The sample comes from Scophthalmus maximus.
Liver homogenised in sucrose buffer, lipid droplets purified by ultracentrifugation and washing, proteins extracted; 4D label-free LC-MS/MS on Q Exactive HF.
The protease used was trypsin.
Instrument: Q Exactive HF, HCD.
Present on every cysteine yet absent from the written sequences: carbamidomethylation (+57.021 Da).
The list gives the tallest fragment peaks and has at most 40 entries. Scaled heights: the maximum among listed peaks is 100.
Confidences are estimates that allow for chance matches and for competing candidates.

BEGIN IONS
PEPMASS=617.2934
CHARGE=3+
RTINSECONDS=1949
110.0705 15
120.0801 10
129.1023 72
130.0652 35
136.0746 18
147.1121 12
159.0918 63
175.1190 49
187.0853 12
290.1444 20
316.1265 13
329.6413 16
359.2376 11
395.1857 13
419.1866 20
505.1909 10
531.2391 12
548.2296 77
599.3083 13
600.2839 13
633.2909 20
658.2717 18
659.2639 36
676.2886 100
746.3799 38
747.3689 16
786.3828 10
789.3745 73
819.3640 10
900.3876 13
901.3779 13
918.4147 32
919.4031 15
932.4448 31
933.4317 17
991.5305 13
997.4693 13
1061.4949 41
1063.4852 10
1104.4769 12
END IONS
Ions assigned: 175.1190 -> y1; 290.1444 -> y2; 419.1866 -> y3; 548.2296 -> y4; 676.2886 -> y5; 789.3745 -> y6; 395.1857 -> y6^2+; 918.4147 -> y7; 1104.4769 -> y8; 633.2909 -> b5; 746.3799 -> b6; 932.4448 -> b7; 1061.4949 -> b8; 658.2717 -> y5-H2O; 659.2639 -> y5-NH3; 329.6413 -> y5-H2O^2+; 901.3779 -> y7-NH3; 600.2839 -> y9-H2O^2+; 316.1265 -> internal WE; 159.0918 -> immonium W
Proposed sequence: IKDM[Oxidation]ELWELQEEDR, firm
Mass error: +1.1 ppm
Explained intensity: 68%
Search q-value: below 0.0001